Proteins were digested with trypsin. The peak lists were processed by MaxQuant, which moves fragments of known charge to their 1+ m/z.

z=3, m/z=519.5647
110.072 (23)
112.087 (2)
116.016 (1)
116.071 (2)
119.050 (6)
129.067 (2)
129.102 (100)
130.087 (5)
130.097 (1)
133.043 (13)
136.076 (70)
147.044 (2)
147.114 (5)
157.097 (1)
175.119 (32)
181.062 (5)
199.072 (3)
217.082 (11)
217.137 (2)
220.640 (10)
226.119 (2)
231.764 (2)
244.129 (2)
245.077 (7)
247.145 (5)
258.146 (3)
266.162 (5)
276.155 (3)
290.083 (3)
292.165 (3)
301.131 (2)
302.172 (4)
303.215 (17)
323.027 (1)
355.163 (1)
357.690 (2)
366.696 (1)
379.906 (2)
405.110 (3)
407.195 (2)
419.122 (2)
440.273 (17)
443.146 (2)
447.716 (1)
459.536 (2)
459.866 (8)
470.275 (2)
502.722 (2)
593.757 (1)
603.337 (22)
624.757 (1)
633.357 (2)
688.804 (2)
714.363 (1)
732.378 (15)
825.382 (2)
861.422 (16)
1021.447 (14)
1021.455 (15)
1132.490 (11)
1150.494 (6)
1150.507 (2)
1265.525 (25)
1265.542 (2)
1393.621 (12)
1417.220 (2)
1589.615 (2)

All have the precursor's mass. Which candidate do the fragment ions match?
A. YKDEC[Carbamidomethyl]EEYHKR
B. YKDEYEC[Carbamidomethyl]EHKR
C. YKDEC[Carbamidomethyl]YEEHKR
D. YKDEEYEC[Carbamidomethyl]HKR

Best fit: A

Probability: 99%
Peak assignments:
| m/z | ion |
|---|---|
| 136.08 | imm Y |
| 175.12 | y1+ |
| 1265.53 | y9+ |
| 110.07 | imm H |
| 603.34 | y4+ |
| 440.27 | y3+ |
| 303.22 | y2+ |
| 861.42 | y6+ |
| 732.38 | y5+ |
| 1021.46 | y7+ |
| 133.04 | imm C(cam) |
| 1393.62 | y10+ |
| 217.08 | internal-DE-CO |
| 1132.49 | y8-H2O+ |
| 220.64 | y3++ |
| 245.08 | internal-DE |
| 1150.49 | y8+ |
| 266.16 | internal-HK |
| 302.17 | y4++ |
| 290.08 | internal-EC[Carbamidomethyl] |
| 405.11 | internal-DEC[Carbamidomethyl] |
| 292.17 | b2+ |
| 244.13 | internal-KD |
| 301.13 | internal-YH |
| 357.69 | y5-H2O++ |
| 419.12 | internal-EC[Carbamidomethyl]E |
| 407.20 | b3+ |
| 112.09 | imm R-NH3 |
| 502.72 | y7-NH3++ |
| 688.80 | y10-NH3++ |
| 714.36 | y5-H2O+ |
| 366.70 | y5++ |
| 624.76 | y9-NH3++ |